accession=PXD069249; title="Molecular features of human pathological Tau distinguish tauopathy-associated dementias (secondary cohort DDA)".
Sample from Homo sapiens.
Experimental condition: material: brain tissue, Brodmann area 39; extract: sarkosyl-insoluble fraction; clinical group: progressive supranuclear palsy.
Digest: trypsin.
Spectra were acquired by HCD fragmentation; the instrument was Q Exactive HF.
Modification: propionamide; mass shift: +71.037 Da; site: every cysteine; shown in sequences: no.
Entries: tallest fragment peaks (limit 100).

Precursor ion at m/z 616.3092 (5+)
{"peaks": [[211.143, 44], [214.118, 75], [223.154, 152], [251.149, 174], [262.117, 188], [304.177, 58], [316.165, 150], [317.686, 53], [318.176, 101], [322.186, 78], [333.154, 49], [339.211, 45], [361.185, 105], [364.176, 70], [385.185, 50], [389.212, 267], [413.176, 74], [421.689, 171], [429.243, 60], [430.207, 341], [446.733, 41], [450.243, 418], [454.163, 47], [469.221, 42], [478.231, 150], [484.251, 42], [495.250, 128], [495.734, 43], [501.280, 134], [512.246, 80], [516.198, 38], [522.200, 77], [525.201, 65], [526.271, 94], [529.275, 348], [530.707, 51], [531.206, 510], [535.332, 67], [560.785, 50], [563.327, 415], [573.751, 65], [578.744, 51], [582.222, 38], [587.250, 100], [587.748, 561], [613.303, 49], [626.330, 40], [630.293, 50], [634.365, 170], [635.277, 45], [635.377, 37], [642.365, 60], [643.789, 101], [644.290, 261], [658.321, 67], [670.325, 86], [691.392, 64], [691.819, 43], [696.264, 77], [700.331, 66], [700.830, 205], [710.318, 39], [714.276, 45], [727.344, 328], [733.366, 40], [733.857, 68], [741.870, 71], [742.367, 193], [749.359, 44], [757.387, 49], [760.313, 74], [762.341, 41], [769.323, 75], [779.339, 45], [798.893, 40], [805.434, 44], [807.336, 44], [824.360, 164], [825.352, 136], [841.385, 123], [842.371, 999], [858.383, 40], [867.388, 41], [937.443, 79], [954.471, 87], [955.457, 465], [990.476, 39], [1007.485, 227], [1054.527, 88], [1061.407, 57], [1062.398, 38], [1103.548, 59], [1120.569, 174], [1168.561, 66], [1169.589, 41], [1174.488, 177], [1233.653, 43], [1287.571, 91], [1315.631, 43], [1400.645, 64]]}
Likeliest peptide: HIAQLAGNSDLILPVPAFNVINGGSHAGNK + an iron(III) ion in place of three protons (+52.911 Da) (site open) [90%]
Taxon: Homo sapiens | Measured neutral mass: 3076.510 Da
Peak annotations:
- y3, 318.176
- y4, 389.212
- y5, 526.271
- y6, 613.303
- y7, 670.325
- y8, 727.344
- y8²⁺, 364.176
- y9, 841.385
- y10, 954.471
- y15²⁺, 741.870
- b2, 251.149
- b3, 322.186
- b4, 450.243
- b5, 563.327
- b6, 634.365
- b6²⁺, 317.686
- b7, 691.392
- b8, 805.434
- b9²⁺, 446.733
- b10²⁺, 530.707
- b11²⁺, 587.250
- b12²⁺, 643.789
- b13²⁺, 700.331
- y8-NH3, 710.318
- y9-NH3, 824.360
- y10-NH3, 937.443
- y10-NH3²⁺, 469.221
- y15-NH3²⁺, 733.366
- b3-H2O, 304.177
- b12-NH3²⁺, 635.277
- b13-NH3²⁺, 691.819
- a2, 223.154
- a5, 535.332
- internal-PAF, 316.165
- internal-AFN, 333.154
- internal-FNV, 361.185
- internal-PAFN, 430.207
- internal-PAFNV, 529.275
- internal-PVPAFN, 626.330